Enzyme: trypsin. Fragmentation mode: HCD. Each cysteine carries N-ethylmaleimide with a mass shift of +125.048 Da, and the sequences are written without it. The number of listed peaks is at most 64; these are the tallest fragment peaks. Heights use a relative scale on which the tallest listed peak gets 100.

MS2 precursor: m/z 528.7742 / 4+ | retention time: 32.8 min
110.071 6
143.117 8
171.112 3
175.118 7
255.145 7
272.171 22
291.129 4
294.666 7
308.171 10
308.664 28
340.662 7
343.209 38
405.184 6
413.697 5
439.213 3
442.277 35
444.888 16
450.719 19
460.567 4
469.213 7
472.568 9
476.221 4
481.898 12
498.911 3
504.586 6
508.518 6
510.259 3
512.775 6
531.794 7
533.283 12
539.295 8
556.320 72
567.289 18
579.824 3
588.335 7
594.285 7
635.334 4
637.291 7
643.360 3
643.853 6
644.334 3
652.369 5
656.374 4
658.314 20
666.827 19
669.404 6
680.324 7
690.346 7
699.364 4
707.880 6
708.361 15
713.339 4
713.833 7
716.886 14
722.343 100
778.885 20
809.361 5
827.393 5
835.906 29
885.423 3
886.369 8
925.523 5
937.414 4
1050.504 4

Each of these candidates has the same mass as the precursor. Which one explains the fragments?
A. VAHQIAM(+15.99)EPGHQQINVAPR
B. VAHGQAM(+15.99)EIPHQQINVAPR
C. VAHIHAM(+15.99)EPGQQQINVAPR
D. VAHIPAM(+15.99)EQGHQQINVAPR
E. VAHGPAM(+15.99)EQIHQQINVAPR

E. In terms of matched b and y ions, the counts are 18 for A, 18 for B, 16 for C, 18 for D and 28 for E.

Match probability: 99%
Ions assigned: b13^2+ = 722.343; y5 = 556.320; y3 = 343.209; y4 = 442.277; b15^2+ = 835.906; y2 = 272.171; b12^2+ = 658.314; b14^2+ = 778.885; y12^2+ = 716.886; b13^3+ = 481.898; b6 = 533.283; b3 = 308.171; y5-NH3 = 539.295; a2 = 143.117; y1 = 175.118; y2-NH3 = 255.145; y9^2+ = 531.794; b7^2+ = 340.662; b9^2+ = 469.213; b11^2+ = 594.285; y10^2+ = 588.335; b7 = 680.324; b13-NH3^2+ = 713.833; y12-H2O^2+ = 707.880; y11-NH3^2+ = 643.853; precursor-CH4SO^4+ = 512.775; b8^2+ = 405.184; imm H = 110.071; y6 = 669.404; y11^2+ = 652.369; b8 = 809.361; b15-NH3^2+ = 827.393; y8 = 925.523; b13-H2O^2+ = 713.339; b9 = 937.414; b10 = 1050.504; b2 = 171.112; y10-NH3^2+ = 579.824; b12^3+ = 439.213